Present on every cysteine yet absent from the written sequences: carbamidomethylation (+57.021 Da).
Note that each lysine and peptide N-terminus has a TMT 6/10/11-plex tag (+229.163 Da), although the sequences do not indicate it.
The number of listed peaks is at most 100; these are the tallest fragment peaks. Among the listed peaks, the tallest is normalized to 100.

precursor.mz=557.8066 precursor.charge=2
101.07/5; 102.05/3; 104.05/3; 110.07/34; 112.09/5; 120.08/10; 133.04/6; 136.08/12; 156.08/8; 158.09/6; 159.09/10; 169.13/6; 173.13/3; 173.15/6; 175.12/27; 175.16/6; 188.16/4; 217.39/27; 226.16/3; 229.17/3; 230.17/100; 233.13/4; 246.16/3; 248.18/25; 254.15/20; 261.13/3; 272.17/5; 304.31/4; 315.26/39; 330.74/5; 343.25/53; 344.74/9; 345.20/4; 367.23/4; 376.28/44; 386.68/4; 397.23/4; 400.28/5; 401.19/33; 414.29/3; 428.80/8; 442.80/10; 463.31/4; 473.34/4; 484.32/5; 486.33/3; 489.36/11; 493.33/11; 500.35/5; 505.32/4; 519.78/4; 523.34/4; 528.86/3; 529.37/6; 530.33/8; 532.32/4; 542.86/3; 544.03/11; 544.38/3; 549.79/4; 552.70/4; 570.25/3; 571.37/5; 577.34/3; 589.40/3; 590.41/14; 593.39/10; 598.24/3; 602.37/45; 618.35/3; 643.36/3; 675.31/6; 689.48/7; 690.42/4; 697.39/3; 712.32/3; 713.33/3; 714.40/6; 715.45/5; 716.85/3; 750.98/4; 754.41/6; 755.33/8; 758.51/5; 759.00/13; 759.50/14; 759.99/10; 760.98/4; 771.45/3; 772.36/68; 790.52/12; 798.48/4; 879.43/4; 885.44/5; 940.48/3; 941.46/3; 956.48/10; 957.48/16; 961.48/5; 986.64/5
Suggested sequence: IPPCGWR
Reliability: 0.85
Modifications: only the fixed ones; Chemical formula: C48[13C]4H80N13[15N]O11S; Precursor mass error: +2.7 ppm; Share of listed intensity explained: 34%; Cleavages seen: 5 of 6; Protein: Ubiquitin carboxyl-terminal hydrolase (Usp5, A6ILL7); Position in protein: 192-198; Taxon: Rattus norvegicus; Measured neutral mass: 1113.599 Da
Marked peaks:
y1 +R 175.12
y5 675.31
y6 +P 772.36
y6++ 386.68
b1 +I 343.25
b4 +PPC 697.39
b5 +G 754.41
y1-NH3 158.09
y6-NH3 755.33
a1 315.26
PPCGW internal 598.24
imm R-NH3 112.09
imm C(cam) 133.04
imm W 159.09
intact tag 230.17
Looks chimeric with: KTPVTVTLK (3+, m/z 558.71): y1 376.28, y2 489.36, y3 590.41, y4 689.48, y5 790.52, y7 986.64

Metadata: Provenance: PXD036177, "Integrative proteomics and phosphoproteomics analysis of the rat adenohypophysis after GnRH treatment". organism=Rattus norvegicus. The sample: material: adenohypophysis; multiplexed conditions: negative control and GnRH (gonadorelin) treated. Protease: trypsin. The mass spectrometer used was Q Exactive HF, with HCD as the fragmentation method.